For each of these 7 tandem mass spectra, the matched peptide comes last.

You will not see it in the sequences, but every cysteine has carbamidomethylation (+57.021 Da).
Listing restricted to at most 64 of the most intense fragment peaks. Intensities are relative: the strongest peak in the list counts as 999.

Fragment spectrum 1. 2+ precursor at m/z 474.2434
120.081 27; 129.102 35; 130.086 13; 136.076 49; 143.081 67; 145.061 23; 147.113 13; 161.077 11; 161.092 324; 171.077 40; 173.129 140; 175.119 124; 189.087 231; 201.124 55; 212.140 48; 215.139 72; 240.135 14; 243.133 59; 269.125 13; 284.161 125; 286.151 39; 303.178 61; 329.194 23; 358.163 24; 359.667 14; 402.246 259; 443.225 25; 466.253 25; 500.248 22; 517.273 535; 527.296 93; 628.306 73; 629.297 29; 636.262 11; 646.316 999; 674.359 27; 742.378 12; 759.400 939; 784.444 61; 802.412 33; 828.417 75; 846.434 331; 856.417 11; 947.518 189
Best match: TSLEDVQR
Confidence: confident, 99%
Close rivals: nothing close
Labelled peaks:
646.316	y5
759.400	y6
517.273	y4
846.434	y7
161.092	a2
402.246	y3
189.087	b2
173.129	int(SL-CO)
284.161	b3-H2O
175.119	y1
828.417	y7-H2O
628.306	y5-H2O
215.139	int(LE-CO)
303.178	y2
243.133	int(LE)
201.124	int(SL)
171.077	b2-H2O
286.151	y2-NH3
358.163	int(LED)
500.248	y4-NH3
742.378	y6-NH3

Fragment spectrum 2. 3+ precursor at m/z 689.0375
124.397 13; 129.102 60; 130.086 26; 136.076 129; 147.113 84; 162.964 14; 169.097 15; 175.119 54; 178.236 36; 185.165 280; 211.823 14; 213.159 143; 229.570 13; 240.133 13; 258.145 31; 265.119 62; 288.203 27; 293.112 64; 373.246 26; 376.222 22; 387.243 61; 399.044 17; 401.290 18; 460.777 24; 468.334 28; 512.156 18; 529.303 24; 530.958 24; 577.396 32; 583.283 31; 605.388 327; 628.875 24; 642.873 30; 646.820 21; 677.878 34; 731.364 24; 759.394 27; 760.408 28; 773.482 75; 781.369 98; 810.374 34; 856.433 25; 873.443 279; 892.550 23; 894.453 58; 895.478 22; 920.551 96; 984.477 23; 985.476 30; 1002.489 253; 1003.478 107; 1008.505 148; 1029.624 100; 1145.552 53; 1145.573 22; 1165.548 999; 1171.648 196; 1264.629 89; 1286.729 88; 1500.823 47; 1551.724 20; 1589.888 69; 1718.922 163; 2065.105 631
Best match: RVIVHPAFHNISFAEAEK
Confidence: confident, 99%
Close rivals: nothing close
Labelled peaks:
2065.105	prec
605.388	b5
1171.648	b10
1718.922	b15
1008.505	y9
781.369	y7
920.551	b8
147.113	y1
773.482	b7
1589.888	b14
387.243	b7++
129.102	y1-H2O
894.453	y8
1145.552	y10
1500.823	b13-H2O
677.878	b12-NH3++
577.396	a5
258.145	y2-H2O
642.873	b11++
468.334	b4
130.086	y1-NH3
460.777	b8++
529.303	b9++
892.550	a8
895.478	b16++
646.820	y11++

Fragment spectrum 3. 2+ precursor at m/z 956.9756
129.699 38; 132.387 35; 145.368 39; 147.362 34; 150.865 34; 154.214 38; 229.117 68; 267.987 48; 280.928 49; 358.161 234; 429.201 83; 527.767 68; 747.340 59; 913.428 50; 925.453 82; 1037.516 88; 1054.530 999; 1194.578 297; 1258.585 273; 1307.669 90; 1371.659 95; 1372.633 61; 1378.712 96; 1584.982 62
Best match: LDEIALGM[Oxidation]PPLQEGNSGR
Confidence: probable, 90%
Close rivals: nothing close
Labelled peaks:
1054.530	y10
1194.578	y12-CH4SO
1258.585	y12
358.161	b3
1378.712	y14-CH4SO
1371.659	y13
1307.669	y13-CH4SO
429.201	int(DEIA)
229.117	b2
527.767	y10++
747.340	y7

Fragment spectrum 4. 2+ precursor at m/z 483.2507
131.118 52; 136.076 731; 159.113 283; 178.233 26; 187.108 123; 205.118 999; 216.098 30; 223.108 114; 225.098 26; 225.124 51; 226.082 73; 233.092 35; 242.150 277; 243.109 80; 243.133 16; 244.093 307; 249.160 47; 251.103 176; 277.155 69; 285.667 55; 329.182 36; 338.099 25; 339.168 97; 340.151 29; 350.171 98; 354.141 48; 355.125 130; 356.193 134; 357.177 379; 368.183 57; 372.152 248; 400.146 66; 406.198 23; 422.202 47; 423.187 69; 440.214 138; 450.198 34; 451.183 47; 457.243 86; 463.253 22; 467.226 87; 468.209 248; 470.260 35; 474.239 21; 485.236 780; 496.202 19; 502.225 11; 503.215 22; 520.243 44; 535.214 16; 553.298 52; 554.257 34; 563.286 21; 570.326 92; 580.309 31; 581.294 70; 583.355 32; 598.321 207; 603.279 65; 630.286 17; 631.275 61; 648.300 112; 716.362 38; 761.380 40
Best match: IQNEIYSV
Confidence: confident, 99%
Close rivals: nothing close
Labelled peaks:
205.118	y2
485.236	b4
136.076	imm Y
357.177	int(NEI)
244.093	int(NE)
242.150	b2
468.209	b4-NH3
372.152	int(QNE)
598.321	b5
251.103	int(YS)
356.193	b3
187.108	y2-H2O
223.108	int(YS-CO)
350.171	y3-H2O
339.168	b3-NH3
570.326	a5
467.226	b4-H2O
457.243	a4
243.109	int(QN)
226.082	int(NE-H2O)
581.294	b5-NH3
277.155	int(IY)
368.183	y3
225.124	b2-NH3
354.141	int(QNE-H2O)
249.160	int(IY-CO)
520.243	int(NEIY)
761.380	b6
233.092	int(YS-H2O)
580.309	b5-H2O
216.098	int(NE-CO)
406.198	int(EIY)
463.253	y4-H2O
243.133	int(EI)

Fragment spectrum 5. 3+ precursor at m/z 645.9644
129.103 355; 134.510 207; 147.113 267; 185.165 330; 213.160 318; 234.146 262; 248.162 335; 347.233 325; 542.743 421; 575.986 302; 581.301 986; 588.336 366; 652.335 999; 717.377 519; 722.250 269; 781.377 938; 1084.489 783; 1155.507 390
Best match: LVQHMSASDDAEASM[Oxidation]ISK
Confidence: probable, 90%
Close rivals: nothing close
Labelled peaks:
652.335	y6
581.301	y5
781.377	y7
1084.489	b10
717.377	y7-CH4SO
542.743	b10++
1155.507	b11
588.336	y6-CH4SO
129.103	y1-H2O
185.165	a2
347.233	y3
213.160	b2
147.113	y1
234.146	y2

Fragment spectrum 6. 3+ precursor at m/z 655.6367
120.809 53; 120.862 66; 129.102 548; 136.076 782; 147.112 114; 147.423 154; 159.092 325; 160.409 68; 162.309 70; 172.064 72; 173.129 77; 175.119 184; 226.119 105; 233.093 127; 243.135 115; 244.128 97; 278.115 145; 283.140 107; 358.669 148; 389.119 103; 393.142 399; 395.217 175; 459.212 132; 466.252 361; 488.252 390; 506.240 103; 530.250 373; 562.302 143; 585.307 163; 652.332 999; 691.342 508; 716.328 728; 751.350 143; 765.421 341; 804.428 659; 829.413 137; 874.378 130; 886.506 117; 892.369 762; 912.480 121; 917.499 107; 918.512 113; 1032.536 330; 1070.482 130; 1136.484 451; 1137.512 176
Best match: YGDKPEDSPFLWAHM[Oxidation]R
Confidence: probable, 90%
Close rivals: nothing close
Labelled peaks:
652.332	y5-CH4SO
136.076	imm Y
892.369	b8
716.328	y5
1136.484	b10
530.250	y4
466.252	y4-CH4SO
159.092	imm W
175.119	y1
395.217	y3-CH4SO
358.669	y5++
751.350	y12++
829.413	y6
459.212	y3
912.480	y7-CH4SO

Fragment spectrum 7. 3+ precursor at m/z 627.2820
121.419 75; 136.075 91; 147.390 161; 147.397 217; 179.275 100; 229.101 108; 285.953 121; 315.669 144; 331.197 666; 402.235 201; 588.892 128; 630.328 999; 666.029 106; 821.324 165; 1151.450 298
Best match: TMSHSNYAGSDVPMAPSK
Confidence: probable, 90%
Close rivals: nothing close
Labelled peaks:
630.328	y6
331.197	y3
1151.450	b11
402.235	y4
821.324	b7
315.669	y6++
229.101	int(PM)
136.075	imm Y

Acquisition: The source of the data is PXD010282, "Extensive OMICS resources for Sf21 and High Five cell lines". Organisms in this study: Spodoptera frugiperda and Trichoplusia ni. Enzymatic digestion was performed using trypsin. Fragment peaks have been charge-reduced to 1+ wherever their charge could be determined.